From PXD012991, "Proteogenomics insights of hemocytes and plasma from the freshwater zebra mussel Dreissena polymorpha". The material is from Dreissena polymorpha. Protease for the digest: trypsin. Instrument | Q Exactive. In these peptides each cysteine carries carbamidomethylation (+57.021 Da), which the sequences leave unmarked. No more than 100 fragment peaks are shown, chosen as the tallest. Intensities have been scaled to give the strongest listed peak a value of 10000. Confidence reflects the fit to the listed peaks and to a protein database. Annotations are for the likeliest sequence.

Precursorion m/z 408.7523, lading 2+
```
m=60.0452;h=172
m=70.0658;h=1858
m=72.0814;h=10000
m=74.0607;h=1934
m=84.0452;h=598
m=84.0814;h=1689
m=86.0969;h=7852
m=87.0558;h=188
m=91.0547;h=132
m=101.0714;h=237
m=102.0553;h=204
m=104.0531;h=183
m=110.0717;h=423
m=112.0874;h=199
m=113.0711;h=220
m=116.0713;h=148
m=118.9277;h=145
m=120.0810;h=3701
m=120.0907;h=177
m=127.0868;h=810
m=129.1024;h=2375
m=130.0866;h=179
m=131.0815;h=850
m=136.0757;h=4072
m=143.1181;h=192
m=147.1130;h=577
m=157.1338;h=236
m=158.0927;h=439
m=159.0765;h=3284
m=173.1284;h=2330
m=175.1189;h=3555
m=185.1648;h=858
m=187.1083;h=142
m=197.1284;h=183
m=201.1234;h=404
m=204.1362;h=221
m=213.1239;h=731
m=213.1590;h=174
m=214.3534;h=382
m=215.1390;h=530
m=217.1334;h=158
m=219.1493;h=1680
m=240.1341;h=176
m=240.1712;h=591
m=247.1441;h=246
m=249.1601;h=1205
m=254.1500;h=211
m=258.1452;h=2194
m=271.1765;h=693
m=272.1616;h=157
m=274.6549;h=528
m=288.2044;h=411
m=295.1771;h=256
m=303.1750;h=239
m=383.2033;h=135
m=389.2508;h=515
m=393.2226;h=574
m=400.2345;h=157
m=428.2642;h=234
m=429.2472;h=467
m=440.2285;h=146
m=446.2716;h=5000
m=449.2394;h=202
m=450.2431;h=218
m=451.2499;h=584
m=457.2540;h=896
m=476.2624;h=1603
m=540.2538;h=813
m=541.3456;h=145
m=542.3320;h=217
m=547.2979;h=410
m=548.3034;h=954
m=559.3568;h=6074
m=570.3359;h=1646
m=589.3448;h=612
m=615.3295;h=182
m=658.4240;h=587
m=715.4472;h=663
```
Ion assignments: 72.0814 V immonium, 86.0969 L/I immonium, 559.3568 y5, 446.2716 y4, 175.1189 y1, 159.0765 b2, 258.1452 b3, 74.0607 a1, 185.1648 int(VL-CO), 131.0815 a2, 271.1765 y2-NH3, 715.4472 y7, 658.4240 y6, 215.1390 int(TL), 389.2508 y3, 429.2472 y4-NH3, 158.0927 y1-NH3, 288.2044 y2, 428.2642 y4-H2O, 542.3320 y5-NH3, 254.1500 int(LGT-H2O), 112.0874 R-NH3 immonium, 197.1284 int(TL-H2O), 240.1341 b3-H2O, 213.1590 int(VL), 272.1616 int(LGT), 400.2345 p-NH3²⁺, 541.3456 y5-H2O
Candidate peptides:
* TGVLGTLR	confident
Formula: C35H65N11O11 | Share of listed intensity explained: 57% | Bond coverage: 7 of 7 | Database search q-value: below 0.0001 | Protein: SAM domain-containing protein (DPMN_159617, A0A9D4IQV0) | Protein's organism: Dreissena polymorpha | Observed mass: 815.490 Da | Order not fixed by the main ion series: none